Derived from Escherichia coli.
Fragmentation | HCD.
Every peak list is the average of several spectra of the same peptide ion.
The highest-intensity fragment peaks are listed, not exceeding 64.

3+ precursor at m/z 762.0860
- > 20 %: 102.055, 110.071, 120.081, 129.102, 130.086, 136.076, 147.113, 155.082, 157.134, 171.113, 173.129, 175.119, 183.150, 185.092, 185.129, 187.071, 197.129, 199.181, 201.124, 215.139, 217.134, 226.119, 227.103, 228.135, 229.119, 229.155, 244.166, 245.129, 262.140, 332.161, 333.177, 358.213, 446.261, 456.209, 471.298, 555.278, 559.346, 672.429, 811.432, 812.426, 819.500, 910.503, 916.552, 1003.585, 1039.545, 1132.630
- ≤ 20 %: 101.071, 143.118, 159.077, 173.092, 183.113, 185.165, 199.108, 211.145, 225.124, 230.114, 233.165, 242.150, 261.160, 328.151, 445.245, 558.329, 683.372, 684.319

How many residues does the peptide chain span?
A total of 21 residues.

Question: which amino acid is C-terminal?
K, lysine.

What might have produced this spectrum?
INKPETGAVELESPFILLADK (prob. 99%)

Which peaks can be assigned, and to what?
129.10 -> y1-H2O; 120.08 -> immonium F; 147.11 -> y1; 102.06 -> immonium E; 916.55 -> y8; 358.21 -> int(PFI); 130.09 -> y1-NH3; 559.35 -> y5; 446.26 -> y4; 262.14 -> y2; 811.43 -> b8; 1003.59 -> y9; 1039.55 -> b10; 333.18 -> y3; 672.43 -> y6; 812.43 -> b8 M+1; 456.21 -> int(PETGA); 1132.63 -> y10; 471.30 -> int(PFIL); 228.14 -> b2; 332.16 -> int(SPF); 910.50 -> b9; 555.28 -> int(PETGAV); 819.50 -> y7; 683.37 -> b6; 445.25 -> int(SPFI); 328.15 -> int(PET); 230.11 -> int(TGA)

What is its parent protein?
Chaperonin GroEL (groEL, P0A6F5), residues 205 to 225.

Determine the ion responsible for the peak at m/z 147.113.
The m/z 147.113 peak is y1, meaning the last residue (K), charge 1+.

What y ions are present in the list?
y1, y2, y3, y4, y5, y6, y7, y8, y9 and y10.